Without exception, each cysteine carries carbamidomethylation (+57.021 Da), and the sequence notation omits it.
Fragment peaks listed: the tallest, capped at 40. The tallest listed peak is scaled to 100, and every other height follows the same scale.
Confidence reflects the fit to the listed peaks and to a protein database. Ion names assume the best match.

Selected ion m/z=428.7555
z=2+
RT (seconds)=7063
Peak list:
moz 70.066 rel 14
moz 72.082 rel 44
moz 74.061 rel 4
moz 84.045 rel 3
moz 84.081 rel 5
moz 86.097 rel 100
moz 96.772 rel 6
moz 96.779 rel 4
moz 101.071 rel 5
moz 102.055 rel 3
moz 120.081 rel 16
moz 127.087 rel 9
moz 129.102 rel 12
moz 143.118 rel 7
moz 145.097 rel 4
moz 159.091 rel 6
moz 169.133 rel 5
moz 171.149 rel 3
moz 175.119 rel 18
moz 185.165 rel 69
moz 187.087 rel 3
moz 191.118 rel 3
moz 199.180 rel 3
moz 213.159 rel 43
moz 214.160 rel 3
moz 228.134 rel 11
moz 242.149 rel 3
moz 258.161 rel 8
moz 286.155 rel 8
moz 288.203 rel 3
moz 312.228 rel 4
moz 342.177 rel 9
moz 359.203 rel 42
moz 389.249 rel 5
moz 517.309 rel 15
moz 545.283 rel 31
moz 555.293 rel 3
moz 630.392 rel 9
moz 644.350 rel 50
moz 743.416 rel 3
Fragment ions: 175.119: y(1); 359.203: y(3); 545.283: y(4); 644.350: y(5); 743.416: y(6); 213.159: b(2); 312.228: b(3); 342.177: y(3)-NH3; 185.165: a(2); 258.161: int(VW-CO); 286.155: int(VW); 70.066: Imm-P; 72.082: Imm-V; 86.097: Imm-L/I; 159.091: Imm-W; 214.160: b(2) iso1
Assignment: LVVWPSR
P(correct): 98%
Next best: none
Modified residues: none
Calculated monoisotopic mass: 855.4967 Da
Precursor mass error: -0.3 ppm
Intensity explained: 76%
Bonds covered: 5 of 6
Precursor neutral mass: 855.496 Da

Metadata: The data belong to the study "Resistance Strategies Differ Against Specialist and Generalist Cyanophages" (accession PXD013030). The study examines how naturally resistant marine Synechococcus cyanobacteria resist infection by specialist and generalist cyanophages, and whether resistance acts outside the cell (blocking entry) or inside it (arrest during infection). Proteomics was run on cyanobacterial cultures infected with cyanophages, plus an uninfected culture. The sample: organism: Synechococcus; treatment: cyanophage infection. Peptides were generated by digestion with trypsin. Acquisition: HCD on Q Exactive.